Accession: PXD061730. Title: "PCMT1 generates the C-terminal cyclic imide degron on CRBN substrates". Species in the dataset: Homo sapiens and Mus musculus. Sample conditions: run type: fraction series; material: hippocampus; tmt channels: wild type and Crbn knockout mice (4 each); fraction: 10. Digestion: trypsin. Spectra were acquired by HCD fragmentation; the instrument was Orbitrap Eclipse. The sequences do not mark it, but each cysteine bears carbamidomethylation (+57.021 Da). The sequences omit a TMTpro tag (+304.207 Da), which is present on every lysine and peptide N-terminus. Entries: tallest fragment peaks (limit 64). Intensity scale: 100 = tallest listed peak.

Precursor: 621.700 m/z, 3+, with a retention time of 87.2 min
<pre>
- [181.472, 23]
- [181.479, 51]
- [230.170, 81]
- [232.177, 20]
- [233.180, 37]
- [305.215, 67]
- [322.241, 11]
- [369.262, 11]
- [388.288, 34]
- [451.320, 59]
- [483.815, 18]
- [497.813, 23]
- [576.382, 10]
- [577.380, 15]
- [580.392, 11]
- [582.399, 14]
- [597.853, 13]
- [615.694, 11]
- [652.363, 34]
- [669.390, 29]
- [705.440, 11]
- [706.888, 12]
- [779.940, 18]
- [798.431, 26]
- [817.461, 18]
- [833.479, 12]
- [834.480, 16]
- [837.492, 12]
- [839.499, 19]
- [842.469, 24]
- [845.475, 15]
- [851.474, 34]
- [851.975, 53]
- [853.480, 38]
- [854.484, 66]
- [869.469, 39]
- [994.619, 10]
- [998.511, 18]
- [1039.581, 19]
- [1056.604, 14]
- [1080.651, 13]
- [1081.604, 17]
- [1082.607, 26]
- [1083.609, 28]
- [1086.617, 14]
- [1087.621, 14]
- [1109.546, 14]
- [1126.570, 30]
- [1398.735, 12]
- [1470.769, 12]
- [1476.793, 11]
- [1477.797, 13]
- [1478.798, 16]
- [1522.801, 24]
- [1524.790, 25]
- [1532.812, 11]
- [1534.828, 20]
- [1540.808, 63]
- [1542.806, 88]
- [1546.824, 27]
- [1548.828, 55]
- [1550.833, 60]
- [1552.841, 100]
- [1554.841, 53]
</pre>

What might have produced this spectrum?
KQEAEW[+31.9898]K (0.90)

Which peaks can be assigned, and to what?
305.215: intact tag
369.262: b1++
451.320: y1+
497.813: b3++
597.853: b5++
615.694: precursor-H2O+++
652.363: y2-NH3+
669.390: y2+
706.888: b6++
798.431: y3+
869.469: y4+
994.619: b3+
998.511: y5+
1109.546: y6-NH3+
1126.570: y6+

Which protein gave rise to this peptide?
Clathrin light chain A (CLTA, P09496, Homo sapiens), residues 130 to 136; the same sequence is also encoded elsewhere (other genes: 1).